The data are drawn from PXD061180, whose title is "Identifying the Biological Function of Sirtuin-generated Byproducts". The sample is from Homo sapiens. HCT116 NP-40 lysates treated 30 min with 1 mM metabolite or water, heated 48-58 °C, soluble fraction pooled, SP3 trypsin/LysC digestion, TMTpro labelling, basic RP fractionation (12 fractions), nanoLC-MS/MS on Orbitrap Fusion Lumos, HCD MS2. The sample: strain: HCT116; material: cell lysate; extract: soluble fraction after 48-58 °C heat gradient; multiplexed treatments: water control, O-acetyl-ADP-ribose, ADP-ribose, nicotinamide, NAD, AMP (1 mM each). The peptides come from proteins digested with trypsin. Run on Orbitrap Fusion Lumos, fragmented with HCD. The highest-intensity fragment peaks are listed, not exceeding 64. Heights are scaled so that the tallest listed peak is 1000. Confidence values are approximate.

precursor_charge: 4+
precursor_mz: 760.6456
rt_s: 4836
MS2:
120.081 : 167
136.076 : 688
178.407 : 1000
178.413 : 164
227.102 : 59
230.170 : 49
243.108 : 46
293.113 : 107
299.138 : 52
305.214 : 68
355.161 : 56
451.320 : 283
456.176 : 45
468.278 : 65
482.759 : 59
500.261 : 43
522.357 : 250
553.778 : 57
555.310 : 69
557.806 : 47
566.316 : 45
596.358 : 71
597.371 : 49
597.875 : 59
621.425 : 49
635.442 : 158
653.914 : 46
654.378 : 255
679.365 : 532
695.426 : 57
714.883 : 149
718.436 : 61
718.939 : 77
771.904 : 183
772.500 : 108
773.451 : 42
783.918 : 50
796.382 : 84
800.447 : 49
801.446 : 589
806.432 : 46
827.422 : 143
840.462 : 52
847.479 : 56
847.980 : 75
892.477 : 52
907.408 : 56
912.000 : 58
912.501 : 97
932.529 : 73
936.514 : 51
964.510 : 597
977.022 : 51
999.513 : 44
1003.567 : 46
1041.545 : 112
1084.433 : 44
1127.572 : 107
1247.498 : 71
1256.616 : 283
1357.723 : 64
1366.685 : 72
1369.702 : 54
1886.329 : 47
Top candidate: [TMTpro]-YSVFYYEIQNAPEQAC[Carbamidomethyl]HLAK[TMTpro] - firm
Modified residues: a TMTpro tag on the N-terminus, carbamidomethylation on C16 and a TMTpro tag on K20
Precursor error: +2.5 ppm
Matched intensity: 65%
Bonds covered: 18 of 19
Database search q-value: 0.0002
Protein's organism: Homo sapiens
Measured neutral mass: 3038.553 Da
Fragment annotation:
mz,ion
451.32,y1
522.36,y2
635.44,y3
772.50,y4
932.53,y5
1003.57,y6
566.32,y7^2
1357.72,y9
679.37,y9^2
714.88,y10^2
771.90,y11^2
892.48,y13^2
468.28,b1
555.31,b2
654.38,b3
801.45,b4
964.51,b5
1127.57,b6
1256.62,b7
1369.70,b8
557.81,y7-NH3^2
827.42,y12-NH3^2
773.45,a4
936.51,a5
227.10,internal PE
243.11,internal QN
293.11,internal YE
355.16,internal PEQ
456.18,internal YYE
120.08,imm F
136.08,imm Y
305.21,cleaved tag